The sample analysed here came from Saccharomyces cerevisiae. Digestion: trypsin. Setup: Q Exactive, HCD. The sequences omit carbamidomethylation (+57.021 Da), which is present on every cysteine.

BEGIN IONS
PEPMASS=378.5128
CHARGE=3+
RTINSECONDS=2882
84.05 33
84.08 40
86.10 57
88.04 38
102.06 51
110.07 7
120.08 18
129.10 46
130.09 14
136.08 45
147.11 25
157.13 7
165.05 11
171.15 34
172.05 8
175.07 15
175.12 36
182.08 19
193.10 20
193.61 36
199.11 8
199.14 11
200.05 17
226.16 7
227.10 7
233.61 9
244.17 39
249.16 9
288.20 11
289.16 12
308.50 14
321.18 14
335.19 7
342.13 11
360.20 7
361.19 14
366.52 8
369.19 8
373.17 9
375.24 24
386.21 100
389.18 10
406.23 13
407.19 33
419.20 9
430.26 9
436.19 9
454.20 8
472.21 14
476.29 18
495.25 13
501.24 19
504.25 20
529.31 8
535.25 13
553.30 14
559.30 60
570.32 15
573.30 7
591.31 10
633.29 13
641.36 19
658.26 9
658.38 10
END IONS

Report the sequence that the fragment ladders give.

The precursor is at m/z 378.5128, its charge is 3+, and its neutral mass is 1132.517 Da.

y series, C-terminal end first, starting from the mass of water plus a proton (19.018):
y1 175.12: +156.10 = R
y2 289.16: +114.04 = N
y3 386.21: +97.05 = P
y4 501.24: +115.03 = D
Beyond the last y ion, up to the whole peptide (MH+): 632.28 = unidentified residues

b ladder, starting at 1.007 for a proton, read from the N-terminus:
b? 407.19: +406.18 = unidentified residues
b? 504.25: +97.06 = P
b? 633.29: +129.04 = E

Sequence with mass gaps: [406.18]PEDPNR.

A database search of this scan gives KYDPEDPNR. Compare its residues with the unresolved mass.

KYD weighs 406.185, for the gap of 406.18.
The peptide's calculated mass is 1132.515 Da.

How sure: 99%
Fragment assignments:
| m/z | ion |
|---|---|
| 84.05 | E-H2O immonium |
| 84.08 | K-NH3 immonium |
| 88.04 | D immonium |
| 102.06 | E immonium |
| 136.08 | Y immonium |
| 175.12 | y1 |
| 193.61 | y3(2+) |
| 289.16 | y2 |
| 342.13 | int. DPE |
| 369.19 | y3-NH3 |
| 386.21 | y3 |
| 389.18 | b3-H2O |
| 407.19 | b3 |
| 501.24 | y4 |
| 504.25 | b4 |
| 633.29 | b5 |